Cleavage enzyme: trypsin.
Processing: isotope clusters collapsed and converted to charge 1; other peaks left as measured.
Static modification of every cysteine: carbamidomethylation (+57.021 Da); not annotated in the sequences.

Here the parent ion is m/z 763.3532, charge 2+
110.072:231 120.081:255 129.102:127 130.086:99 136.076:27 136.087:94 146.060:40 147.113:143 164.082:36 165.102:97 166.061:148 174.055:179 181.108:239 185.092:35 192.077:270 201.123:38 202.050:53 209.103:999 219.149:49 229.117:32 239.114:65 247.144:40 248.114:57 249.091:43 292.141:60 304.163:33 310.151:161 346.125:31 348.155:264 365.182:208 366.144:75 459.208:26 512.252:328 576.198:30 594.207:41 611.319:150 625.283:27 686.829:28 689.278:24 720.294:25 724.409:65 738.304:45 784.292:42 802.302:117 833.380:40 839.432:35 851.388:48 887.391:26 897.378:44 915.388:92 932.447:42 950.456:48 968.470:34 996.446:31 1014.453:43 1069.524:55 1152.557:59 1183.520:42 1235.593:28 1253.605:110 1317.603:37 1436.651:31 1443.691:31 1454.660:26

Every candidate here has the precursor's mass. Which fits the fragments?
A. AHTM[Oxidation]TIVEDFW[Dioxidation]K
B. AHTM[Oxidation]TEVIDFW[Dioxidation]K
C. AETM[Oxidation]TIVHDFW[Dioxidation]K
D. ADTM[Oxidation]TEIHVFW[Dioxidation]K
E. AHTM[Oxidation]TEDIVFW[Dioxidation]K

It's E: AHTM[Oxidation]TEDIVFW[Dioxidation]K.

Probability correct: 0.90
Fragment annotation:
110.07	imm. H
120.08	imm. F
129.10	y1-H2O
130.09	y1-NH3
147.11	y1
181.11	a2
201.12	int(DI-CO)
209.10	b2
219.15	int(VF-CO)
229.12	int(DI)
239.11	int(HT)
247.14	int(VF)
249.09	int(TM[Oxidation])
292.14	b3-H2O
310.15	b3
346.13	int(TED)
348.16	y2-NH3
365.18	y2
366.14	int(FW[Dioxidation])
459.21	int(TEDI)
512.25	y3
611.32	y4
724.41	y5
738.30	b7-CH4SO
784.29	b7-H2O
802.30	b7
839.43	y6
851.39	b8-CH4SO
887.39	a8
897.38	b8-H2O
915.39	b8
950.46	y7-H2O
968.47	y7
996.45	b9-H2O
1014.45	b9
1069.52	y8
1152.56	y9-CH4SO
1253.61	y10-CH4SO
1317.60	y10
1436.65	y11-H2O
1454.66	y11